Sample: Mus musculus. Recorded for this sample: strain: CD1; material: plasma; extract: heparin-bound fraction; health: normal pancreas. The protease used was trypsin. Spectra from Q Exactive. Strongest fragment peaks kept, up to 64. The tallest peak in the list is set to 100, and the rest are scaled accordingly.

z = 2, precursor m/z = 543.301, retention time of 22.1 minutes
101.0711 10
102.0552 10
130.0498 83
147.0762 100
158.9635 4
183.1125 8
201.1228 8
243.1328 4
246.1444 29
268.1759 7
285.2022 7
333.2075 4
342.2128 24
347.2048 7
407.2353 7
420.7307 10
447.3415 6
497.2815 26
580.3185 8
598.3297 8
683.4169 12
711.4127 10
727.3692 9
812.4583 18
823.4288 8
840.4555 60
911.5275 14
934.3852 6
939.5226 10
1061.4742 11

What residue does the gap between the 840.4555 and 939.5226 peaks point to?
The match is valine (V): gap 99.0671, residue mass 99.0684.

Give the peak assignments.
y1 = 147.0762, y2 = 246.1444, b2 = 285.2022, b4 = 497.2815, b5 = 598.3297, b6 = 711.4127, b7 = 840.4555, b7++ = 420.7307, b8 = 939.5226, y1-NH3 = 130.0498, b2-NH3 = 268.1759, b5-H2O = 580.3185, b6-H2O++ = 347.2048, b7-NH3 = 823.4288, a6 = 683.4169, a7 = 812.4583, a8 = 911.5275, internal-IE = 243.1328, imm(Q) = 101.0711, imm(E) = 102.0552

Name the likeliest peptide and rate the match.
- RKPDTIEVQ (99%)

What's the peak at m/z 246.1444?
m/z 246.1444 is assigned as y2, that is, the last 2 residues (VQ), charge 1+.

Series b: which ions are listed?
b2, b4, b5, b6, b7 and b8.

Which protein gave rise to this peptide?
Moesin (Msn, P26041), residues 295 to 303 (shared; other genes: 2).